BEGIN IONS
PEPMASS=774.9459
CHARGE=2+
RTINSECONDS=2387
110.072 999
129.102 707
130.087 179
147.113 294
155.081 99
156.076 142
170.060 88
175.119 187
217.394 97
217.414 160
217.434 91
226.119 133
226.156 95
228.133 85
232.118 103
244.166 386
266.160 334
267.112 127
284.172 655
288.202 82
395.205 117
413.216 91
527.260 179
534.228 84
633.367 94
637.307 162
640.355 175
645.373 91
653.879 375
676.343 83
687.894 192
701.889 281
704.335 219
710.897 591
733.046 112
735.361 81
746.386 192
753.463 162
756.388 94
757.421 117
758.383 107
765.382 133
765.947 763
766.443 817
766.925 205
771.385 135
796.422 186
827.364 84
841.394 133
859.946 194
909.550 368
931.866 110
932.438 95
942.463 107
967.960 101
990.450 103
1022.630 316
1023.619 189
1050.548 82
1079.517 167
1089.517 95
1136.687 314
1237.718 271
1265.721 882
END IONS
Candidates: {"LEQRIIGVINEHK": "99%"}
Modifications: none | Precursor mass error: -0.7 ppm | Bond coverage: 7 of 12 | Organism: Mus musculus | Measured neutral mass: 1547.877 Da | Order not fixed by the main ion series: L1-E2, Q3-I6, G7-V8
Fragment ions:
- y1, 147.113
- y2, 284.172
- y3, 413.216
- y4, 527.260
- y7, 796.422
- y11^2+, 653.879
- b6, 753.463
- b8, 909.550
- b9, 1022.630
- b10, 1136.687
- b11, 1265.721
- b11^2+, 633.367
- b12^2+, 701.889
- y1-H2O, 129.102
- y1-NH3, 130.087
- y2-H2O, 266.160
- y3-H2O, 395.205
- y11-NH3^2+, 645.373
- a11, 1237.718
- parent-H2O^2+, 765.947
- parent-NH3^2+, 766.443
- IN internal, 228.133
- immonium H, 110.072

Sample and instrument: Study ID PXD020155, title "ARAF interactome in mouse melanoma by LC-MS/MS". The sample comes from Mus musculus. Recorded for this sample: strain: NRAS-mutated mouse melanoma cells; material: cultured melanoma cells; medium: HAM F-12 with 10% fetal bovine serum; extract: anti-ARAF immunoprecipitation, on-bead tryptic digest. Protease for the digest: trypsin. Acquisition: HCD on Q Exactive HF-X.